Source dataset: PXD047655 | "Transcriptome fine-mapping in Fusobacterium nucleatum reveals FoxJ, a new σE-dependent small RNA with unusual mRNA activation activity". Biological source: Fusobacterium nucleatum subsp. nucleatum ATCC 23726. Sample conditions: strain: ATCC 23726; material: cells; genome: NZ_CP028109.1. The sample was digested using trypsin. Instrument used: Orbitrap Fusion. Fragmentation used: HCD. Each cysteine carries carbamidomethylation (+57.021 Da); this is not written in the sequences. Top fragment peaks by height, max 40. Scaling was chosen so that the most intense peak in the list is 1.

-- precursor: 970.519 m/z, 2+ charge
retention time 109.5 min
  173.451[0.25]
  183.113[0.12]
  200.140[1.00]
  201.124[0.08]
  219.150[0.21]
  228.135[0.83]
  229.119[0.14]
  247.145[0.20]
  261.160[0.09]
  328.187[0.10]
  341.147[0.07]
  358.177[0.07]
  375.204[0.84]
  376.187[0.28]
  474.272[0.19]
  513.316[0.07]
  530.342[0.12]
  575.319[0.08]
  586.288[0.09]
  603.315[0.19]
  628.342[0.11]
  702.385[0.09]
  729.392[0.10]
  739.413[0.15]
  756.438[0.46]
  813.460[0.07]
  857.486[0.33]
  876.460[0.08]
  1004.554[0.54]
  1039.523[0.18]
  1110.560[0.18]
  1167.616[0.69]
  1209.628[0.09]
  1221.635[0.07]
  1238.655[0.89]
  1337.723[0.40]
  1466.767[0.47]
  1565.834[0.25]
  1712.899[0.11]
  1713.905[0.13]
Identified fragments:
200.140: a(2)
1238.655: y(10)
375.204: b(3)
228.135: b(2)
1167.616: y(9)
1004.554: y(8)
1466.767: y(12)
756.438: y(6)
1337.723: y(11)
857.486: y(7)
376.187: internal-FVE
1565.834: y(13)
219.150: internal-FV-CO
247.145: internal-FV
603.315: b(5)
474.272: b(4)
739.413: y(6)-NH3
229.119: internal-VE
1713.905: y(14) 13C
530.342: y(4)
1712.899: y(14)
328.187: internal-VEV
586.288: b(5)-NH3
702.385: b(6)
261.160: internal-IF
575.319: a(5)
201.124: internal-VE-CO
1221.635: y(10)-NH3
513.316: y(4)-NH3
358.177: b(3)-NH3
341.147: internal-PEN
Match: NIFVEVAYFTPENIRK, 0.99
Modifications: none
Theoretical neutral mass: 1939.0203 Da
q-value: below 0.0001
Protein match: Phenylalanine--tRNA ligase beta subunit (pheT, Q8RHB5)
Residues: 331-346
Taxon: Fusobacterium nucleatum
Precursor neutral mass: 1939.023 Da